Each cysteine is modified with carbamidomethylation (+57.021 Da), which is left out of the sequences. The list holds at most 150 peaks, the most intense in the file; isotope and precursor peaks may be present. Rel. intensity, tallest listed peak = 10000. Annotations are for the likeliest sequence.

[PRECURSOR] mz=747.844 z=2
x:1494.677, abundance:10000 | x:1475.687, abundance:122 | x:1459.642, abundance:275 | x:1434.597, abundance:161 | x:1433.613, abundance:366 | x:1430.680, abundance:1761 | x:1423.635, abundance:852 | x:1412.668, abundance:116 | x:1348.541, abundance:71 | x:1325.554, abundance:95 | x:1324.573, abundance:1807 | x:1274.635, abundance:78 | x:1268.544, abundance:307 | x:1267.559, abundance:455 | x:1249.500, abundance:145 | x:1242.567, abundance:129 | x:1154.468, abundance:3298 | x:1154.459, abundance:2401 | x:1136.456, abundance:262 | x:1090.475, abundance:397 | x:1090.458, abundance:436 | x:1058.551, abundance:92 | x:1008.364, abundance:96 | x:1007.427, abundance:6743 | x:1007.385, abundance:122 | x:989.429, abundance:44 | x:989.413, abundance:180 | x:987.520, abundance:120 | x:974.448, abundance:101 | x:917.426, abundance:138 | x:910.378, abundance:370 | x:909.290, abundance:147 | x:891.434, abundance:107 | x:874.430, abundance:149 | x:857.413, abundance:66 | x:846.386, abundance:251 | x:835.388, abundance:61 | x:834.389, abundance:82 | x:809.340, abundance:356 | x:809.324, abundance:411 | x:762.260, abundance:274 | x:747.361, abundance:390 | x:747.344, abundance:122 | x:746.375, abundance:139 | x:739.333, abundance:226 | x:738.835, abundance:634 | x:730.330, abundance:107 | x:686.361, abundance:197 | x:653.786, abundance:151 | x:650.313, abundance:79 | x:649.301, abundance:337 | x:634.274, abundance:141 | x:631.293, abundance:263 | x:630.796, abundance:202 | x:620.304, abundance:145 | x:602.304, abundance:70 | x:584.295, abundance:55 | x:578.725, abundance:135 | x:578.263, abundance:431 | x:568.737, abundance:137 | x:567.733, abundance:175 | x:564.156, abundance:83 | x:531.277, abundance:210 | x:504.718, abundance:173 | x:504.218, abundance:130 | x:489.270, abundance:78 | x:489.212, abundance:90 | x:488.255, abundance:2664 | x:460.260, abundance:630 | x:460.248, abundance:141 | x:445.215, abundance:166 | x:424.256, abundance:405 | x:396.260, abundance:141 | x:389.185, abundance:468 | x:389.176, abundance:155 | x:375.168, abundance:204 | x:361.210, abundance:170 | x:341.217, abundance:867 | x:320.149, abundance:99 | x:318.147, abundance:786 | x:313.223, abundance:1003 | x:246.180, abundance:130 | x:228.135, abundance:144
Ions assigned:
mz,ion
246.18,y2
361.21,y3
578.26,y5
649.30,y6
809.32,y7
910.38,y8
1007.43,y9
504.22,y9^2
1154.47,y10
1267.56,y11
634.27,y11^2
1324.57,y12
1423.64,y13
228.14,b3
341.22,b4
488.26,b5
686.36,b7
846.39,b8
917.43,b9
974.45,b10
1249.50,b12
631.29,y6-18
989.41,y9-18
1090.48,y10-64
1136.46,y10-18
653.79,y12-18^2
424.26,b5-64
313.22,a4
460.26,a5
738.84,p-18^2
1494.68,p
318.15,internal GIM(+15.99)
739.33,p-18^2 isotope
Candidate sequences:
- AVGIM(+15.99)PTCAGCDVK, 0.99
Calculated mass: 1493.6677 Da; Backbone bonds with an ion: 12 of 13; Protein: Uncharacterized protein (A0A6M4B741); Neutral mass: 1493.673 Da; Residues the ladder does not order: V13-K14
Looks chimeric with: SNFSALQSQPDATK [z=2] - y5 531.28, b6 620.30, y7 746.38, y8 874.43, y10 1058.55

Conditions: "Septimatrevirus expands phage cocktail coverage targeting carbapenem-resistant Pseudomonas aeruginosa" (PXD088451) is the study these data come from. Peptides were produced with trypsin as the protease. MS instrument: timsTOF HT.